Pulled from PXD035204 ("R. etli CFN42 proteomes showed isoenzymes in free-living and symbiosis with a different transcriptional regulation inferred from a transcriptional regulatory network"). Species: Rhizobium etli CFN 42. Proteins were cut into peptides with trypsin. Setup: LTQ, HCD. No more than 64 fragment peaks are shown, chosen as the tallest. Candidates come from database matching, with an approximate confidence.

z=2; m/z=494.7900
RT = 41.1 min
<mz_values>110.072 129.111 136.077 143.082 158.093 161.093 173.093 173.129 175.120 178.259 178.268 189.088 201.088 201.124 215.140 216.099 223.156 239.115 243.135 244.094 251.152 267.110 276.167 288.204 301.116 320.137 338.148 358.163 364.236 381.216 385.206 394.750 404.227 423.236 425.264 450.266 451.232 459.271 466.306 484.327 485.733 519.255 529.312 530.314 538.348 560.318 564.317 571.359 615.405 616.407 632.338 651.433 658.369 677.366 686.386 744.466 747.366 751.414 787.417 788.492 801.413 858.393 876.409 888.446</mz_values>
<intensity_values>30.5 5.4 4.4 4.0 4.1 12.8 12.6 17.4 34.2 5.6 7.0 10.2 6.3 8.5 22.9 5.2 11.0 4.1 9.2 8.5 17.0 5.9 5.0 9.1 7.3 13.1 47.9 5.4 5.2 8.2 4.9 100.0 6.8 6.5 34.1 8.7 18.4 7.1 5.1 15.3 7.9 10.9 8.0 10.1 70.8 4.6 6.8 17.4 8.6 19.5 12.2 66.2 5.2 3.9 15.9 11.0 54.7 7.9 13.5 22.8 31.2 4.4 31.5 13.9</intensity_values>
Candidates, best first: {"AEHLIHLR": "60%", "AEHLLHLR": "40%"}
Observed mass: 987.565 Da
Marked peaks for the leading candidate: y1 = 175.120 | y2 = 288.204 | y3 = 425.264 | y4 = 538.348 | y5 = 651.433 | y6 = 788.492 | y6 2+ = 394.750 | y7 2+ = 459.271 | b2 = 201.088 | b3 = 338.148 | b4 = 451.232 | b5 = 564.317 | y1-NH3 = 158.093 | y7-H2O 2+ = 450.266 | b3-H2O = 320.137 | a2 = 173.093 | a4 = 423.236 | HL-CO internal = 223.156 | EH-CO internal = 239.115 | HL internal = 251.152 | EH internal = 267.110 | HLI internal = 364.236 | imm. H = 110.072
Probable co-eluting peptide: IEDIDQTR (2+), giving b2 = 243.135 | y2 = 276.167 | b3 = 358.163 | y3 = 404.227 | y4 = 519.255 | y5 = 632.338 | y6 = 747.366 | y7 = 876.409